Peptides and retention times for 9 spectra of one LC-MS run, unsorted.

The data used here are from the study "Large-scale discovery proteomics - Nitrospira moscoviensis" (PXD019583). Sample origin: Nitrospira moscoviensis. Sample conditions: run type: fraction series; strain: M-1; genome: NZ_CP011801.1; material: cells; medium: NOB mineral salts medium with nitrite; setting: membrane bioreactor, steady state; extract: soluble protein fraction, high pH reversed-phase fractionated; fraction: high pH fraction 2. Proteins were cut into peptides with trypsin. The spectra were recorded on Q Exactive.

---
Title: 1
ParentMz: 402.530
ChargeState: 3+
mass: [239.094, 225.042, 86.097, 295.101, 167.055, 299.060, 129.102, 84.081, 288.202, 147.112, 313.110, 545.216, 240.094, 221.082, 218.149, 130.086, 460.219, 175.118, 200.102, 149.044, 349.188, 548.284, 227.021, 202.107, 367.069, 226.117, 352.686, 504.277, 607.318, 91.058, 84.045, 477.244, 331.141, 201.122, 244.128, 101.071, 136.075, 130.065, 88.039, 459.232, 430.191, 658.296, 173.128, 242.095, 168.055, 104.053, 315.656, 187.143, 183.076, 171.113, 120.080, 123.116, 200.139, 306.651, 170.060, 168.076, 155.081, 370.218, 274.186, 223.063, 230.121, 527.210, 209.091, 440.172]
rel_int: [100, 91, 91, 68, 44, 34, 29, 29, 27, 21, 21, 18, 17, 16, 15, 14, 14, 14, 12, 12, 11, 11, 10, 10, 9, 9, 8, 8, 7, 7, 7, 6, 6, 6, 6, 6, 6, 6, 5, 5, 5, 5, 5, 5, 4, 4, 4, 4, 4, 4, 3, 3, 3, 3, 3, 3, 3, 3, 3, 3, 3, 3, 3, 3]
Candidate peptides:
1. DKEGDIAQMAK [firm]
Peaks accounted for:
ion	m/z
y1	147.112
y2	218.149
y3	349.188
y4	477.244
y5	548.284
b2	244.128
b4	430.191
b5	545.216
b6	658.296
y1-18	129.102
y1-17	130.086
y2-18	200.139
y2-17	201.122
y4-17	460.219
b2-18	226.117
b5-18	527.210
a1	88.039
internal-AQM	331.141
imm E-18	84.045
imm K-17	84.081
imm L/I	86.097
imm Q	101.071
imm M	104.053
RT: 26.5 min

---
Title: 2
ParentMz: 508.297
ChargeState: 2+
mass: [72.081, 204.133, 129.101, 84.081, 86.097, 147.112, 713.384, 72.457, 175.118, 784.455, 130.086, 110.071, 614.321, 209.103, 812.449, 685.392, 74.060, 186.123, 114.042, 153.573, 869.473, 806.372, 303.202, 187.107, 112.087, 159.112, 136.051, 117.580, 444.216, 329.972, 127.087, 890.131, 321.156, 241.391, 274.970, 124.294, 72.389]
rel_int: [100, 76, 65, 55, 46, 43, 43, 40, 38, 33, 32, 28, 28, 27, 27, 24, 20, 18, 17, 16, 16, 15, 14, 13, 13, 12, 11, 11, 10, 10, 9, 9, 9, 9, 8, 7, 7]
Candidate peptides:
1. RQVETVVGK [firm]
Peaks accounted for:
ion	m/z
y1	147.112
y2	204.133
y3	303.202
b5	614.321
b6	713.384
b7	812.449
b8	869.473
y1-18	129.101
y1-17	130.086
y2-18	186.123
y2-17	187.107
a6	685.392
imm V	72.081
imm T	74.060
imm K-17	84.081
imm R-17	112.087
RT: 9.5 min

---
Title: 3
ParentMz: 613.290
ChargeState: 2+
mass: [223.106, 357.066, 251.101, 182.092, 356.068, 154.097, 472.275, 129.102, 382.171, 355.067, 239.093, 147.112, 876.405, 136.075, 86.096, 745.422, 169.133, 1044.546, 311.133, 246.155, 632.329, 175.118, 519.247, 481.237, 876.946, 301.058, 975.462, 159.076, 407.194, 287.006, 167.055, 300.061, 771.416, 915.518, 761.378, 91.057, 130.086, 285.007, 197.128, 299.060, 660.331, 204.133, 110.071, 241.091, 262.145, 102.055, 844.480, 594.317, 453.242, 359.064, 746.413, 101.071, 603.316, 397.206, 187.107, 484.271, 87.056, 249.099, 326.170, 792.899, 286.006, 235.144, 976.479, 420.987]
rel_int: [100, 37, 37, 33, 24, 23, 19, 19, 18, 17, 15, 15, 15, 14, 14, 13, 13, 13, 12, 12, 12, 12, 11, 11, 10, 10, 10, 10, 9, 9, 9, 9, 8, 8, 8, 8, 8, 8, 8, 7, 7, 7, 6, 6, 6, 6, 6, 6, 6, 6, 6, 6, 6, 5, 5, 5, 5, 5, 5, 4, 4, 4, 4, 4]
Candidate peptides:
1. SYVDTGPVMEK [firm]
Peaks accounted for:
ion	m/z
y1	147.112
y3	407.194
y5	603.316
y6	660.331
y7	761.378
y8	876.405
y9	975.462
b2	251.101
y1-18	129.102
y1-17	130.086
a2	223.106
imm E	102.055
imm Y	136.075
RT: 38.5 min

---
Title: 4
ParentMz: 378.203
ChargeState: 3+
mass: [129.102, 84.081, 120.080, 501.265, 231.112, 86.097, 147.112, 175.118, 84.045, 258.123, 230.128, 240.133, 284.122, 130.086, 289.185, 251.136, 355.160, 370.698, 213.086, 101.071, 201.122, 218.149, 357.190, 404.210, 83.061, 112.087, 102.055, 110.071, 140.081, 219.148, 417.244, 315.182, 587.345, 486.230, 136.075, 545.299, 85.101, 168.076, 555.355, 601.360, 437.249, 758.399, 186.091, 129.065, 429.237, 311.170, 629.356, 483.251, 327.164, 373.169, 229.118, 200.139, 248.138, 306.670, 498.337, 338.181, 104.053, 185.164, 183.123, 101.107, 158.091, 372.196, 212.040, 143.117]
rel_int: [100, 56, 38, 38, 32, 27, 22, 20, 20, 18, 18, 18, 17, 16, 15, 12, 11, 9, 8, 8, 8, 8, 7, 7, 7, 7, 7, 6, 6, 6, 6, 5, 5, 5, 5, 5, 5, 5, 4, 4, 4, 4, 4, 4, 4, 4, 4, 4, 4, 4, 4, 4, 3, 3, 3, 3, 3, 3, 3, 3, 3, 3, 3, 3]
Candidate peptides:
1. QFVEKPDAAK [firm]
Peaks accounted for:
ion	m/z
y1	147.112
y2	218.149
y3	289.185
y4	404.210
y5	501.265
y5^2+	251.136
y6	629.356
y6^2+	315.182
y7	758.399
y8^2+	429.237
y1-18	129.102
y1-17	130.086
y2-18	200.139
y2-17	201.122
y5-18	483.251
y6-17^2+	306.670
y7-18^2+	370.698
b2-18	258.123
b3-18	357.190
b4-18	486.230
a1	101.071
a2	248.138
prec-18^3+	372.196
internal-PDA	284.122
internal-PDAA	355.160
imm E-18	84.045
imm K-17	84.081
imm K	101.107
imm E	102.055
imm F	120.080
RT: 15.7 min

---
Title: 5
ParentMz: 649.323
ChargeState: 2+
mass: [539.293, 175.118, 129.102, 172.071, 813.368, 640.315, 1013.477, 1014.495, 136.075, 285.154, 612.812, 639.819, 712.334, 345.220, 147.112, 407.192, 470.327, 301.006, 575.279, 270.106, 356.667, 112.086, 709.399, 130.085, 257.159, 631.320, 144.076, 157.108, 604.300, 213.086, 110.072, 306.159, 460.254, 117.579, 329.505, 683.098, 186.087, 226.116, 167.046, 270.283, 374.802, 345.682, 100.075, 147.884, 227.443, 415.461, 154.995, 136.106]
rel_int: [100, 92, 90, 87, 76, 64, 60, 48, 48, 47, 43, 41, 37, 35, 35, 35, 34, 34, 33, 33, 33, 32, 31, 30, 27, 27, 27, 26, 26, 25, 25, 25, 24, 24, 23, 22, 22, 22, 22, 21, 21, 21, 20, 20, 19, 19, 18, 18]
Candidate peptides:
1. NGLTVTHDDVAR [firm]
Peaks accounted for:
ion	m/z
y1	175.118
y3	345.220
y4	460.254
y5	575.279
y6	712.334
y6^2+	356.667
y7^2+	407.192
b2	172.071
b3	285.154
y1-18	157.108
a2	144.076
a3	257.159
prec-18^2+	640.315
imm H	110.072
imm R-17	112.086
RT: 22.3 min

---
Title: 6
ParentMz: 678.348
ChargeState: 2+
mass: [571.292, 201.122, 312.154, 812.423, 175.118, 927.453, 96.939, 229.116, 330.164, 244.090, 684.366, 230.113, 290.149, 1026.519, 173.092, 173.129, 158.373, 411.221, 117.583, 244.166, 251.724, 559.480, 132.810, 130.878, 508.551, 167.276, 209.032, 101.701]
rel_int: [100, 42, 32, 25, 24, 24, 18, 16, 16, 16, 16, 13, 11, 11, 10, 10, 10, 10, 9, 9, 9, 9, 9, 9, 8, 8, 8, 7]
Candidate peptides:
1. DLTVDQIPAGNGR [firm]
Peaks accounted for:
ion	m/z
y1	175.118
y6	571.292
y7	684.366
y8	812.423
y9	927.453
y10	1026.519
b2	229.116
b3	330.164
b3-18	312.154
b4-18	411.221
a2	201.122
internal-DQ	244.090
RT: 48.0 min

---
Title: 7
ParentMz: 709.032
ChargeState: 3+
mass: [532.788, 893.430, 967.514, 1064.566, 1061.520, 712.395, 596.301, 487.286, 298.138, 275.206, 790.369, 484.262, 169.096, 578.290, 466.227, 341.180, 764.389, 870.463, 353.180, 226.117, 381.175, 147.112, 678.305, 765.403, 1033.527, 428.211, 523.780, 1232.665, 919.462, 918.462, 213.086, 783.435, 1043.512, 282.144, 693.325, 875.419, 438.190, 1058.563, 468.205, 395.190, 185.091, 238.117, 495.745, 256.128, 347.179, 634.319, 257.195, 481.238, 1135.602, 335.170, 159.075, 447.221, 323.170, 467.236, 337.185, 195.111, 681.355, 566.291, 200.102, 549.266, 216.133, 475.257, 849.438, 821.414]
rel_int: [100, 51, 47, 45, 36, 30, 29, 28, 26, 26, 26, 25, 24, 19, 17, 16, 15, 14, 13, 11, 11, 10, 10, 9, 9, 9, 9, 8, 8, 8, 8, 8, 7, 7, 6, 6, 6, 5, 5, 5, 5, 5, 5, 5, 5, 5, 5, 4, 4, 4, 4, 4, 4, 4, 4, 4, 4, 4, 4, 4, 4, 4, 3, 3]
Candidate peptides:
1. KSPDPAPAEPAPPSAPQPDKK [firm]
Peaks accounted for:
ion	m/z
y1	147.112
y2	275.206
y4	487.286
y6	712.395
y7	783.435
y8	870.463
y9	967.514
y9^2+	484.262
y10	1064.566
y10^2+	532.788
y11	1135.602
y12	1232.665
y13^2+	681.355
y15^2+	765.403
y17^2+	849.438
b2	216.133
b4	428.211
b6	596.301
b7^2+	347.179
b8	764.389
b9	893.430
b9^2+	447.221
b10^2+	495.745
b11	1061.520
y2-18	257.195
y9-18^2+	475.257
y10-18^2+	523.780
b6-18	578.290
b9-18	875.419
b11-18	1043.512
a11	1033.527
internal-SA	159.075
internal-PA	169.096
internal-SP	185.091
internal-PP	195.111
internal-PD	213.086
internal-PQ	226.117
internal-PSA-18	238.117
internal-PSA	256.128
internal-PPS	282.144
internal-PAE	298.138
internal-PQP	323.170
internal-PAPA	337.185
internal-PDK	341.180
internal-APPS	353.180
internal-PDPA	381.175
internal-PAEP	395.190
internal-PAPAE	466.227
internal-PSAPQ	481.238
internal-PDPAPA	549.266
internal-PQPDK	566.291
RT: 28.3 min

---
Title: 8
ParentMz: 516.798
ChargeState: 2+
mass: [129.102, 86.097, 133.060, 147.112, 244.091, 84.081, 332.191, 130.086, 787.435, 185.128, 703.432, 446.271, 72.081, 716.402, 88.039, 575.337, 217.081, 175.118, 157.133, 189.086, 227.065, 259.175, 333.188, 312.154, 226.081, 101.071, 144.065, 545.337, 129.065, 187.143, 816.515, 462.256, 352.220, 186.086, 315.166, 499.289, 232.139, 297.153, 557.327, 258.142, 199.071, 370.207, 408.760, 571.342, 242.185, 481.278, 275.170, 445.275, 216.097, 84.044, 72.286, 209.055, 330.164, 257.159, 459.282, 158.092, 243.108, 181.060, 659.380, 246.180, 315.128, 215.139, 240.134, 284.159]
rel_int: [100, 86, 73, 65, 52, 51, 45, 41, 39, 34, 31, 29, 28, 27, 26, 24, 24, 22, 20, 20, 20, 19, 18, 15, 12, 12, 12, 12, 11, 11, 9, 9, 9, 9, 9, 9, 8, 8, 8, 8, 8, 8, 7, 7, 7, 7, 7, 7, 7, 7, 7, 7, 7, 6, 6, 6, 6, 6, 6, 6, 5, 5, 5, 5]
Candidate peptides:
1. DTIKIESVK [firm]
Peaks accounted for:
ion	m/z
y1	147.112
y2	246.180
y4	462.256
y5	575.337
y6	703.432
y6^2+	352.220
y7	816.515
y7^2+	408.760
y8^2+	459.282
b2	217.081
b3	330.164
b5	571.342
y1-18	129.102
y1-17	130.086
y5-18	557.327
b2-18	199.071
b3-18	312.154
a1	88.039
a2	189.086
imm V	72.081
imm E-18	84.044
imm K-17	84.081
imm L/I	86.097
Another precursor seems to contribute: DQAGNVITGR/2 at m/z 515.76, with y1 175.118, y2 232.139, b2 244.091, b3 315.128, y3 333.188, y4 446.271, y5 545.337, y6 659.380, y7 716.402, y8 787.435
RT: 23.5 min

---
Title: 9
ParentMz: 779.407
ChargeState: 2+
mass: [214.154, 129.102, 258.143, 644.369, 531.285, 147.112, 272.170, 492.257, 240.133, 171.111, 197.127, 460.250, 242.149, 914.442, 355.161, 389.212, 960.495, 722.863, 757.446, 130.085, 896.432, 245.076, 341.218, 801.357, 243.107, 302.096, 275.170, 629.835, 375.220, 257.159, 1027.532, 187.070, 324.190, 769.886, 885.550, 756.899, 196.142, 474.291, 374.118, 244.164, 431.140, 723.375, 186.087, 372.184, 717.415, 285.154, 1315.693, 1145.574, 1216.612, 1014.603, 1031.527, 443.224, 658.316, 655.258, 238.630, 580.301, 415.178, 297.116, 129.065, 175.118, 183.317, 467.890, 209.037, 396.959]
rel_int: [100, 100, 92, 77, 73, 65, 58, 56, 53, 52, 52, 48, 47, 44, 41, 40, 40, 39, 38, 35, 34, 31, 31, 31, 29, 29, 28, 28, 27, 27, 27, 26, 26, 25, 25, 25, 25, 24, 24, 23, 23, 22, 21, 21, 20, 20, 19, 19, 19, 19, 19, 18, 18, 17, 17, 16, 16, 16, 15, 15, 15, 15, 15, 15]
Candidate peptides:
1. IGEDEEKILAANQK [firm]
Peaks accounted for:
ion	m/z
y1	147.112
y2	275.170
y3	389.212
y4	460.250
y5	531.285
y6	644.369
y7	757.446
y8	885.550
y11^2+	629.835
y13^2+	722.863
b2	171.111
b4	415.178
b7	801.357
b8	914.442
b9	1027.532
y1-18	129.102
y1-17	130.085
y2-18	257.159
y2-17	258.143
y3-17	372.184
y4-17	443.224
b6-18	655.258
b8-18	896.432
internal-AN	186.087
internal-GE	187.070
internal-NQ	243.107
internal-ED	245.076
internal-GED	302.096
internal-EDE	374.118
internal-GEDE	431.140
Another precursor seems to contribute: QIVANAGGEGSVVVEK/2 at m/z 778.91, with b2 242.149, b3 341.218, y3 375.220, y4 474.291, y10 960.495, y11 1031.527, y12 1145.574, y13 1216.612
RT: 41.7 min